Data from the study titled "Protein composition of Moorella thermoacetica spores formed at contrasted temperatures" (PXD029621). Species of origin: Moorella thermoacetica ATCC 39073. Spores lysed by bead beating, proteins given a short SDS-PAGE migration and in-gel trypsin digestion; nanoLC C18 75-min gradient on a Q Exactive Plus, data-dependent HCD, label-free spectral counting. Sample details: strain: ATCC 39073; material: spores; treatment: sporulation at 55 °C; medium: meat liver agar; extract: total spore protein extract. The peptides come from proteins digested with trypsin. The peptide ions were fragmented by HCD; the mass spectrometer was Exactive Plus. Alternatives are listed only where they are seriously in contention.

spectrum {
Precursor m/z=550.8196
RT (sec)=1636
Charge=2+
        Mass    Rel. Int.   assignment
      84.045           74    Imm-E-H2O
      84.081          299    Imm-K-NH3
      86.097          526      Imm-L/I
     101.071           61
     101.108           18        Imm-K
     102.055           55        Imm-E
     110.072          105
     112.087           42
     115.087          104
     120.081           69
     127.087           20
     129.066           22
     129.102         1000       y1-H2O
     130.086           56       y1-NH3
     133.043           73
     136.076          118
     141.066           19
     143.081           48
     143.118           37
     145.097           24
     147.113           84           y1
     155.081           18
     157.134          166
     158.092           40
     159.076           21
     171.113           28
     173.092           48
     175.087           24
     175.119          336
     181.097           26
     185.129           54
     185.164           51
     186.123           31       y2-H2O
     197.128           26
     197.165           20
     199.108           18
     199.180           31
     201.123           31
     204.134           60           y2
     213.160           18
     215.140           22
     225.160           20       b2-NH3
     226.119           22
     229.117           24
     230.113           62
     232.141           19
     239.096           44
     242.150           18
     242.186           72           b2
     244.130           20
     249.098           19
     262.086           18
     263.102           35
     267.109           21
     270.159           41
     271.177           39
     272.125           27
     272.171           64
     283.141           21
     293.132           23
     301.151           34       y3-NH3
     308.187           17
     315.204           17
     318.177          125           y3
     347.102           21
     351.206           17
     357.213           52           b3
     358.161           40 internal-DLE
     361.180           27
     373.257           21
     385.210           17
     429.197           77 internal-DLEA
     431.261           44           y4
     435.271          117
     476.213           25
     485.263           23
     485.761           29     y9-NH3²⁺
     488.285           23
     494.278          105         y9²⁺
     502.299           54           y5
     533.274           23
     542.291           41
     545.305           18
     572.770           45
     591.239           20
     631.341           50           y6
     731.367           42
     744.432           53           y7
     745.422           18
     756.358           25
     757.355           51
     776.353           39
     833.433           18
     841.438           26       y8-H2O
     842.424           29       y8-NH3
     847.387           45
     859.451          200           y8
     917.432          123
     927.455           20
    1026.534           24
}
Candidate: LKDLEAINGK - high
Chemical formula: C48H85N13O16
Calculated monoisotopic mass: 1099.6237 Da
Precursor mass error: +0.8 ppm
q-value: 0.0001
Residues the ladder does not order: none